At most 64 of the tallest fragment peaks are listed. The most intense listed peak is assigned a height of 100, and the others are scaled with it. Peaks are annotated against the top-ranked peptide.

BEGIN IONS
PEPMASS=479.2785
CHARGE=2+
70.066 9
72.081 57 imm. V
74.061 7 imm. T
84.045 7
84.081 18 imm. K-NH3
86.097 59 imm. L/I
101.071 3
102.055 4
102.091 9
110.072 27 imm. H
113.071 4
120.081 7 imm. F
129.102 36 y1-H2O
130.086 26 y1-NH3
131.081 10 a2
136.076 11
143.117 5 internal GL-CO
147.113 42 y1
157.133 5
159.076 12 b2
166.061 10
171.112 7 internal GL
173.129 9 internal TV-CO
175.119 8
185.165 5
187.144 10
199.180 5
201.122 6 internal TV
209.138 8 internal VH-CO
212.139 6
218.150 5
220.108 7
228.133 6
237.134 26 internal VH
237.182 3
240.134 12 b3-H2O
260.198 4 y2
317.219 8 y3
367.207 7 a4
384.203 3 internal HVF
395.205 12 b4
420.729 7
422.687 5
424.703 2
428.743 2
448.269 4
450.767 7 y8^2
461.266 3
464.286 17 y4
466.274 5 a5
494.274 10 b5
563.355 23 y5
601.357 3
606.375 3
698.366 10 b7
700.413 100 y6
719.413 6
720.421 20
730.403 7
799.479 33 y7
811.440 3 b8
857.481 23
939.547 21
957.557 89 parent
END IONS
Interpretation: GTVHVFGLK
Estimated confidence: confident, 99%
Precursor mass error: -2.0 ppm
Stretches of unproven order: none

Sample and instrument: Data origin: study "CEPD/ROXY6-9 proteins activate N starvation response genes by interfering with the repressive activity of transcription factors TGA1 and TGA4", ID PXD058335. Taxonomy: Arabidopsis thaliana. Sample details: strain: Col-0; material: root; treatment: biotin 150 µM, 1 h; extract: streptavidin pull-down of biotinylated proteins. Digestion protease: trypsin. MS instrument: Q Exactive HF. The software merged each recognised isotope cluster into one peak at charge 1.